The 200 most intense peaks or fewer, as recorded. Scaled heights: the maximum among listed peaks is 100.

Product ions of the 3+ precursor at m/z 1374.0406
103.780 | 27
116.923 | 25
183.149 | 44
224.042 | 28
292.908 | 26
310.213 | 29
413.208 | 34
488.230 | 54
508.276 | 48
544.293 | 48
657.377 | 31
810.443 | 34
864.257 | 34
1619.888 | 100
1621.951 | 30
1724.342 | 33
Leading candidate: LTLSELQGGSFTITNGGTFGSLMSTPILNSPQVGILGM(ox)HK (tentative)
Assignments: 488.230 [y4] | 1619.888 [y15] | 810.443 [y15(2+)] | 544.293 [b5] | 657.377 [b6] | 310.213 [b3-H2O]

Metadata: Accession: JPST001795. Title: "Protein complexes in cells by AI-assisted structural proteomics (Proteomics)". Species of origin: Bacillus subtilis subsp. subtilis str. 168. Experimental condition: strain: 168. Proteolytic enzyme: trypsin. Acquired on Q Exactive.